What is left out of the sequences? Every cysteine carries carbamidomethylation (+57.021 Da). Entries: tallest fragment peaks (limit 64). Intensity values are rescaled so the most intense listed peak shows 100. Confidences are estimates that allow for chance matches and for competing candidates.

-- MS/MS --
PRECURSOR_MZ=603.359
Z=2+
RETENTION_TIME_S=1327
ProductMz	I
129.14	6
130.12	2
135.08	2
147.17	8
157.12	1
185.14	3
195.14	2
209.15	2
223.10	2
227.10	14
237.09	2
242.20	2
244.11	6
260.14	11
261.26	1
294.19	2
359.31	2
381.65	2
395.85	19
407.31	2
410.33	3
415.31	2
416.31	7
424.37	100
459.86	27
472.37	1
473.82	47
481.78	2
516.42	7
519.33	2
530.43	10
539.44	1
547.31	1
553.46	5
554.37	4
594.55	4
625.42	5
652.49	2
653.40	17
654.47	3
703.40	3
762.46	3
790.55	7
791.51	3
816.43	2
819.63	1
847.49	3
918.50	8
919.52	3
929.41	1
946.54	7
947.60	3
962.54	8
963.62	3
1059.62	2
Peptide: SRPAAAVHGVIK
Confidence in the match: very high, 99%
Mods: none
Formula: C53H92N18O14
Theoretical neutral mass: 1204.7040 Da
Share of listed intensity explained: 79%
Bond coverage: 7 of 11
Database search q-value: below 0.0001
Order not fixed by the main ion series: S1-R2, P3-A6
Peak labels: 424.37 (b9++); 473.82 (b10++); 395.85 (b8++); 653.40 (b7+); 227.10 (b2-NH3+); 260.14 (y2+); 530.43 (b11++); 918.50 (a10+); 962.54 (y10+); 147.17 (y1+); 416.31 (y4+); 790.55 (b8+); 946.54 (b10+); 129.14 (y1-H2O+); 244.11 (b2+); 625.42 (a7+); 553.46 (y5+); 554.37 (b6+); 594.55 (parent-H2O++); 847.49 (b9+); 762.46 (a8+); 654.47 (b7+ 13C); 963.62 (y10+ 13C); 791.51 (b8+ 13C); 947.60 (b10+ 13C); 359.31 (y3+); 1059.62 (b11+)

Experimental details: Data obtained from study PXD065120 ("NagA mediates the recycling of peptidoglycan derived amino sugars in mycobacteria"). The origin of the sample is Mycolicibacterium smegmatis. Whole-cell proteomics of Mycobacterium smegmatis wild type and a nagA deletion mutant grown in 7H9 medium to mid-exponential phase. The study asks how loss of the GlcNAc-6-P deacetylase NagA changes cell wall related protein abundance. Enzyme used for proteolysis: trypsin. Instrument of acquisition: Orbitrap Fusion. Fragment m/z values are accurate only to about 0.5.